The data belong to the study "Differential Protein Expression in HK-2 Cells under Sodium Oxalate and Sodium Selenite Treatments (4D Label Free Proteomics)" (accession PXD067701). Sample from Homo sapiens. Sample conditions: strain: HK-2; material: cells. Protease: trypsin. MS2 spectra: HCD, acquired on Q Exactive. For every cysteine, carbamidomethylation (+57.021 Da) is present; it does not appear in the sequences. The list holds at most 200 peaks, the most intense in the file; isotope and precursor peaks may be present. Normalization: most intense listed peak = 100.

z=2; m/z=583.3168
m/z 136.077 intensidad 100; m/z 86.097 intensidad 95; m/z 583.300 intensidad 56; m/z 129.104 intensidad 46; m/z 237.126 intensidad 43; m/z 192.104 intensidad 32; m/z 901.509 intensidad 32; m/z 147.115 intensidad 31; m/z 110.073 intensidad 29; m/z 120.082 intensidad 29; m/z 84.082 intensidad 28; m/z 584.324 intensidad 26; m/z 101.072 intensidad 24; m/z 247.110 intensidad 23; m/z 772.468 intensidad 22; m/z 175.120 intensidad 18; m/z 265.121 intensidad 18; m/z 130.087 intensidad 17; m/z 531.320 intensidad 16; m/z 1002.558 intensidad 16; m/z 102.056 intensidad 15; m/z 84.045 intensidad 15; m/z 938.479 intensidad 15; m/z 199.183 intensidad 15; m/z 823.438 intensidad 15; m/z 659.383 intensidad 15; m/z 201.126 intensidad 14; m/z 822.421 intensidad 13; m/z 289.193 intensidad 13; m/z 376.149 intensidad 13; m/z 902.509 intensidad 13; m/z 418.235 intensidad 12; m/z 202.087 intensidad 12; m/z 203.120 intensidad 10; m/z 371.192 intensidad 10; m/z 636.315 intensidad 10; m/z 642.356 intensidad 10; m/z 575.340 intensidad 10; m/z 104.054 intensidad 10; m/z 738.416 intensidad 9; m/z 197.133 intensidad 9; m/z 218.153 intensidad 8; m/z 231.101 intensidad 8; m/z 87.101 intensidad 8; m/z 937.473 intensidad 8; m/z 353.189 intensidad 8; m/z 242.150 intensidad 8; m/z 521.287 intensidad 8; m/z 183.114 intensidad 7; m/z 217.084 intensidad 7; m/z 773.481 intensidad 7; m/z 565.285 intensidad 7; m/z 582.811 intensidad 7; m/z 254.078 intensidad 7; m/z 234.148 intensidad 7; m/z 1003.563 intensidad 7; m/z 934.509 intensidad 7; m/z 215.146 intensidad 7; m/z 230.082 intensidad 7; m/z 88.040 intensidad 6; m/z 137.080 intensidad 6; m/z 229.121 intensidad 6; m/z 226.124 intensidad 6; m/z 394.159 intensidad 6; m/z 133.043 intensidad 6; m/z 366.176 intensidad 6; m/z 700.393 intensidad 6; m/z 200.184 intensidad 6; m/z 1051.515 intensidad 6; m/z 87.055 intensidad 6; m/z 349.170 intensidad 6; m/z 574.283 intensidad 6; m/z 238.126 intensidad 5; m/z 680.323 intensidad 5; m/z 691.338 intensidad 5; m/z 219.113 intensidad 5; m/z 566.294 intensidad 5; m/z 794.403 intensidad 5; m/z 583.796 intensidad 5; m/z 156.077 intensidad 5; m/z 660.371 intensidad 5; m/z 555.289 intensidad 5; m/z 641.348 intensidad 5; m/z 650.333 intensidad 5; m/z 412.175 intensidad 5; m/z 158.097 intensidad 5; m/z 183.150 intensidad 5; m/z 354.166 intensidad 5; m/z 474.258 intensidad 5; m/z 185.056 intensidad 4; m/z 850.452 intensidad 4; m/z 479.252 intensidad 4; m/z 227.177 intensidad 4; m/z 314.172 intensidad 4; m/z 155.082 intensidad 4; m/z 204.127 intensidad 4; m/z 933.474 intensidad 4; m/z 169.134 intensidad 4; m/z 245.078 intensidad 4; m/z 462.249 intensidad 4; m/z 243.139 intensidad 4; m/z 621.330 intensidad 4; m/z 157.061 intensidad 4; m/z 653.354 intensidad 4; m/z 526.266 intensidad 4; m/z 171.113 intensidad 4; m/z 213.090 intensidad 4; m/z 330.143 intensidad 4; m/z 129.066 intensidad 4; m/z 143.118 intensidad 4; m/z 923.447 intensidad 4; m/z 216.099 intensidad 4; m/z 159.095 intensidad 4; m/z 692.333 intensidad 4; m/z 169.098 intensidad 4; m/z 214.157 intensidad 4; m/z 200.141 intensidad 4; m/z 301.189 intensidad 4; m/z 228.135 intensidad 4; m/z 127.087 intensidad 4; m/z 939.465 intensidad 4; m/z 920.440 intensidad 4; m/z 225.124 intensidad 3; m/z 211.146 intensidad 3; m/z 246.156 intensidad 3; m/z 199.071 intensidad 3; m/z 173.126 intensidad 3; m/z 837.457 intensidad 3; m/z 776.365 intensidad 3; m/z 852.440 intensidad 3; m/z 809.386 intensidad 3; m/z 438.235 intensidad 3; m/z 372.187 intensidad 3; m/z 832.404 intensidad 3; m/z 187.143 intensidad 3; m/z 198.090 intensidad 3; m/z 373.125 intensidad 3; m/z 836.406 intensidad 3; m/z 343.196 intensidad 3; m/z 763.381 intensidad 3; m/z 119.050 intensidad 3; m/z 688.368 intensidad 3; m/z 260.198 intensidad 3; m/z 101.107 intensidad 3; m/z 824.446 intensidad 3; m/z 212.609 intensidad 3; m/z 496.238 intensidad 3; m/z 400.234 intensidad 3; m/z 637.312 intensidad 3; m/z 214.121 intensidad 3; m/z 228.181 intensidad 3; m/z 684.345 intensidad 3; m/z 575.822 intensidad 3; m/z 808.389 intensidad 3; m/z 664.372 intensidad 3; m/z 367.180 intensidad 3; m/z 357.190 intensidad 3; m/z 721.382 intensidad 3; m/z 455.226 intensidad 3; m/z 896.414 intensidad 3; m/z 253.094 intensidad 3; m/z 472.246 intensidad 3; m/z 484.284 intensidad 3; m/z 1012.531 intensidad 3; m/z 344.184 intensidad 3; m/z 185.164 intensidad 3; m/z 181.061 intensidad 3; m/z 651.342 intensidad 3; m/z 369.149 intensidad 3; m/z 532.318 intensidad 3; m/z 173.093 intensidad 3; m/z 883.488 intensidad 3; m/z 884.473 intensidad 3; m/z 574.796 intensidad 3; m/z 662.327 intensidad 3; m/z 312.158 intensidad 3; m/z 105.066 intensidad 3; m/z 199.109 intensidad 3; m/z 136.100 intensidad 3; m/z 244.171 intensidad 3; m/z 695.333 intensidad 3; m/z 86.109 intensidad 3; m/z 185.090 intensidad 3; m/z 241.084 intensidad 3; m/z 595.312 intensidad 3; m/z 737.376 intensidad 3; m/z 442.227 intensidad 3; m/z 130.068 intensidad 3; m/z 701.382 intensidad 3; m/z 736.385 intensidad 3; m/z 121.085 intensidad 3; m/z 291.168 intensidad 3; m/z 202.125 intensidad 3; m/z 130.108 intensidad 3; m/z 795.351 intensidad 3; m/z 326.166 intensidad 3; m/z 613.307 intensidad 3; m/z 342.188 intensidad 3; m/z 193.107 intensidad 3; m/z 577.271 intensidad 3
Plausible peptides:
1) YTELQLEAAK: 0.99
PTMs: none
Molecular formula: C52H84N12O18
Theoretical neutral mass: 1164.6027 Da
Explained intensity: 43%
Protein match: RNA-binding protein 26 (RBM26, Q5T8P6)
Organism: Homo sapiens
Measured neutral mass: 1164.619 Da
Order not fixed by the main ion series: none
Marked peaks:
m/z 84.045: Imm-E-H2O
m/z 84.082: Imm-K-NH3
m/z 86.097: Imm-L/I
m/z 87.101: Imm-L/I M+1
m/z 101.072: Imm-Q
m/z 101.107: Imm-K
m/z 102.056: Imm-E
m/z 129.104: y1-H2O
m/z 130.087: y1-NH3
m/z 130.108: y1-H2O M+1
m/z 136.077: Imm-Y
m/z 137.080: Imm-Y M+1
m/z 147.115: y1
m/z 200.141: y2-H2O
m/z 201.126: y2-NH3
m/z 213.090: int(TE-H2O)
m/z 218.153: y2
m/z 225.124: int(EL-H2O)
m/z 231.101: int(TE)
m/z 237.126: a2
m/z 243.139: int(EL)
m/z 247.110: b2-H2O
m/z 265.121: b2
m/z 289.193: y3
m/z 314.172: int(LEA)
m/z 344.184: int(TEL)
m/z 418.235: y4
m/z 472.246: int(TELQ)
m/z 484.284: int(ELQL)
m/z 531.320: y5
m/z 574.796: precursor-NH3^2+
m/z 642.356: y6-NH3
m/z 659.383: y6
m/z 772.468: y7
m/z 901.509: y8
m/z 902.509: y8 M+1
m/z 1002.558: y9
m/z 1003.563: y9 M+1